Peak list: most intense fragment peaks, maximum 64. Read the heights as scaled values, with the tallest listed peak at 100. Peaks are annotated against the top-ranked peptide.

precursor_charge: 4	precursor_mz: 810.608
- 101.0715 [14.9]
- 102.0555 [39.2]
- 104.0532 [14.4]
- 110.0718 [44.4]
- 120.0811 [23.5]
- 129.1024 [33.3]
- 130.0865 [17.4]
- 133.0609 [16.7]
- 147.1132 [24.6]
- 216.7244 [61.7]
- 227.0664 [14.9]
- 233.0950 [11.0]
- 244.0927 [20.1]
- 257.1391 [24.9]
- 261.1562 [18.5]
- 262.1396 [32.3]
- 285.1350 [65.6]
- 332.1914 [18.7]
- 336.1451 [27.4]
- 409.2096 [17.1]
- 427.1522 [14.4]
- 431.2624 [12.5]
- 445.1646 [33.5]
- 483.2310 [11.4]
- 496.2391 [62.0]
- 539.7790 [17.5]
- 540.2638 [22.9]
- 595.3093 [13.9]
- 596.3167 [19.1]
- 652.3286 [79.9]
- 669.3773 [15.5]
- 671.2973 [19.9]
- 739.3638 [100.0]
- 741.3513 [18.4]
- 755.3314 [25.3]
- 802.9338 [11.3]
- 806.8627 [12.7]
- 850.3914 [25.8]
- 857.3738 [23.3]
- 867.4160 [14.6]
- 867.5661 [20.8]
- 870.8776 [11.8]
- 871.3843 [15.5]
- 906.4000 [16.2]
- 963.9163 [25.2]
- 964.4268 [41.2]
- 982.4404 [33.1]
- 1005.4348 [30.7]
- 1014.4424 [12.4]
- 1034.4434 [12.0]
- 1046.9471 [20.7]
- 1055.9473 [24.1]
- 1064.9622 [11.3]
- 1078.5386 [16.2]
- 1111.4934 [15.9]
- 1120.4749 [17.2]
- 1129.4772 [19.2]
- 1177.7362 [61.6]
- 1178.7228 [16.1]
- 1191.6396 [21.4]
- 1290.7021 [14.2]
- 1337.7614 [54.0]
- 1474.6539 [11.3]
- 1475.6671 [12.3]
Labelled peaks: no ion series assigned
Possible identities: not identified

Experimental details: The sample comes from Homo sapiens. Sample conditions: material: brain tissue; clinical group: idiopathic Parkinson's disease. The digesting enzyme was trypsin. Setup: Q Exactive HF, HCD.